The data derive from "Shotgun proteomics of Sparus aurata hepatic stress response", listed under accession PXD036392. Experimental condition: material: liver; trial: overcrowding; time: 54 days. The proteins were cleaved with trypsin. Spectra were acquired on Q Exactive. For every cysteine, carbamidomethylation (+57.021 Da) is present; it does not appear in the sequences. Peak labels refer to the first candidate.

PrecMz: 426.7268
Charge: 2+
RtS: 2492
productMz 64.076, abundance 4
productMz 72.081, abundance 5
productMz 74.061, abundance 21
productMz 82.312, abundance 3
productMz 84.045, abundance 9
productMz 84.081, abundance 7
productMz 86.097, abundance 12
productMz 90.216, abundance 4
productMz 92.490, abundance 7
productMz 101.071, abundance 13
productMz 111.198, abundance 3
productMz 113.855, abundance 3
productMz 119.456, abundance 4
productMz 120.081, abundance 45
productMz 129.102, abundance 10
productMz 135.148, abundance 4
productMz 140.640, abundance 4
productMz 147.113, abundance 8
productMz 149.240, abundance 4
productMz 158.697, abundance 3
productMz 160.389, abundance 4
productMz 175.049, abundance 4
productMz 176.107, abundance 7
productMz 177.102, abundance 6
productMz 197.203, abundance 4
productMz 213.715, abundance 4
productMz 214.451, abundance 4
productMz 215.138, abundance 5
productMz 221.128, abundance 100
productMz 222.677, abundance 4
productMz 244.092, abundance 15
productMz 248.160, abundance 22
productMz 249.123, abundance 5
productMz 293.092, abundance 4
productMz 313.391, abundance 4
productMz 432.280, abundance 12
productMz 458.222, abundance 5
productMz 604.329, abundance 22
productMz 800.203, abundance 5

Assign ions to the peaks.
m/z 147.113: y1
m/z 248.160: y2
m/z 432.280: y4
m/z 604.329: y6
m/z 249.123: b2
m/z 129.102: y1-H2O
m/z 74.061: a1
m/z 221.128: a2
m/z 215.138: internal-LT
m/z 244.092: internal-GDA
m/z 84.081: immonium K-NH3
m/z 86.097: immonium L/I
m/z 120.081: immonium F

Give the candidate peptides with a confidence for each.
{"TFGDALTK": "probable, 90%"}

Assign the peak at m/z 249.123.
At m/z 249.123: b2, corresponding to the first 2 residues (TF), charge 1+.